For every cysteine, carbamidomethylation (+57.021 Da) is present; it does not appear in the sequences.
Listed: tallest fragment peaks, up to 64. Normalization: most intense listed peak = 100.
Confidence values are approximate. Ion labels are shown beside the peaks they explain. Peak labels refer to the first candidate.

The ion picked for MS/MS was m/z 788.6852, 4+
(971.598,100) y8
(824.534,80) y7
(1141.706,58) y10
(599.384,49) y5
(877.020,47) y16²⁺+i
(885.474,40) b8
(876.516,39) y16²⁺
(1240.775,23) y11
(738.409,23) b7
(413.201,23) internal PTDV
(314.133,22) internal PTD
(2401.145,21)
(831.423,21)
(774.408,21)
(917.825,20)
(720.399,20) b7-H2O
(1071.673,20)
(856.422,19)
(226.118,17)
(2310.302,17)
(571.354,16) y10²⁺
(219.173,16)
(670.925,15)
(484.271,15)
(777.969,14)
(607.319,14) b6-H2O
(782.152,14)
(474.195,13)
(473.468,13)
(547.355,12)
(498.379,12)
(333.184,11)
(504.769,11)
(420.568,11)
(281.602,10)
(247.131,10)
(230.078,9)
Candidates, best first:
1. EGNKPVLFQGN(+0.98)TNPTDVVVAVFPKPLITR, outside chance
2. EGNKPVLFQGNTN(+0.98)PTDVVVAVFPKPLITR, outside chance
3. EGNKPVLFQ(+0.98)GNTNPTDVVVAVFPKPLITR, outside chance
4. EGNKPVLFQGNTNPTDVVVAVFPKPLITR via the M+1 peak, outside chance
From protein: Neuropilin-1 (NRP1, O14786)
Species: Homo sapiens
Precursor neutral mass: 3150.712 Da

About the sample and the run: Derived from Homo sapiens. Conditions of this sample: strain: MDA-MB-231; material: conditioned medium (secretome); method: SILAC, Q Exactive. Digestion protease: trypsin. These are HCD spectra.